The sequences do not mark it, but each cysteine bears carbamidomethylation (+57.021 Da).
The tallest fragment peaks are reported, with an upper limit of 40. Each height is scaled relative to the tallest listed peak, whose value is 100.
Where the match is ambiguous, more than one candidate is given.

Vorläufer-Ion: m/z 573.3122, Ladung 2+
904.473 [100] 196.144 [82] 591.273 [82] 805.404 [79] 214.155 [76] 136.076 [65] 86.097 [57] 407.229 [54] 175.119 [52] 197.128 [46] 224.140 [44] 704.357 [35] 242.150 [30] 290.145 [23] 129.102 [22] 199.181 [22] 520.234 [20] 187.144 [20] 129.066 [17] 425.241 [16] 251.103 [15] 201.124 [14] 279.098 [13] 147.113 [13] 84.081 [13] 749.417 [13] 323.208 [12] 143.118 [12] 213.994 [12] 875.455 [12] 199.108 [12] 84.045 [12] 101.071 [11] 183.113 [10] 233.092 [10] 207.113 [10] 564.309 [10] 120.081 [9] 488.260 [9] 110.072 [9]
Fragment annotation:
* 175.119 = y1 +R
* 290.145 = y2 +D
* 520.234 = y4 +TE
* 591.273 = y5 +A
* 704.357 = y6 +I
* 805.404 = y7 +T
* 904.473 = y8 +V
* 242.150 = b2 +QI
* 224.140 = b2-H2O
* 323.208 = b3-H2O
* 425.241 = b4-NH3
* 101.071 = a1
* 214.155 = a2
* 564.309 = precursor-H2O(2+)
* 183.113 = int(VT-H2O)
* 201.124 = int(VT)
* 84.045 = imm. E-H2O
* 86.097 = imm. L/I
Rank 1: QIVTIATEDR (99%)
Modified residues: none; Formula: C48H84N14O18; Matched intensity: 58%; Bonds covered: 7 of 9

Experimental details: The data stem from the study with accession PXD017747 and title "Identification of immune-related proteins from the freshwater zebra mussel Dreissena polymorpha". Organism: Dreissena polymorpha. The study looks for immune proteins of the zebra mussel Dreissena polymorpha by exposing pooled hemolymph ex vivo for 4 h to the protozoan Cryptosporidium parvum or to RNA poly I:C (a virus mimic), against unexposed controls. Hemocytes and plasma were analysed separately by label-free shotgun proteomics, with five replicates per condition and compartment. The proteins were cleaved with trypsin. For these measurements the instrument was Q Exactive HF.